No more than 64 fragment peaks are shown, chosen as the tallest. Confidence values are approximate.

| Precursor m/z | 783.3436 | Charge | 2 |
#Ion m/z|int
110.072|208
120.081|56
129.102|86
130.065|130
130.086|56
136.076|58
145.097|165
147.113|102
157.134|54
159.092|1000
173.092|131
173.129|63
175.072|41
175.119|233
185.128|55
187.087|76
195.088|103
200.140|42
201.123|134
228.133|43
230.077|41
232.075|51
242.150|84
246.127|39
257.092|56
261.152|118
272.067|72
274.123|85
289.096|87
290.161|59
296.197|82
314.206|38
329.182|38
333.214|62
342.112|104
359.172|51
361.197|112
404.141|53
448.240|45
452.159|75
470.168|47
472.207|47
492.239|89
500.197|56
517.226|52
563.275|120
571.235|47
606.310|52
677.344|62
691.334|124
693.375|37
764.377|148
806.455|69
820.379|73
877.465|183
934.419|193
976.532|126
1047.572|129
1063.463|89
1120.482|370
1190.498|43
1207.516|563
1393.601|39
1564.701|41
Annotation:
175.119 → y1
361.197 → y2
492.239 → y3
563.275 → y4
691.334 → y5
820.379 → y6
934.419 → y7
1063.463 → y8
1120.482 → y9
1207.516 → y10
1393.601 → y11
173.092 → b2
359.172 → b3
1190.498 → y10-NH3
145.097 → a2
517.226 → internal QAMW
159.092 → immonium W
Plausible peptides:
  TAWSGENEQAMWR (very high)
PTMs: none
Elemental formula: C67H96N20O22S
Error: -0.1 ppm
Bonds covered: 11 of 12
Neutral mass: 1564.673 Da
Residues the ladder does not order: T1-A2

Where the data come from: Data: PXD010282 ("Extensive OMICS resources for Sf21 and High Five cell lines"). Species in the dataset: Spodoptera frugiperda and Trichoplusia ni. Recorded for this sample: strain: Sf21; material: cells; extract: tryptic peptides, high pH reversed-phase prefractionated; method: MaxQuant Andromeda peak list, HCD FTMS. Protease for the digest: trypsin. Fragment m/z values are singly charged equivalents where a charge could be assigned, and as recorded otherwise.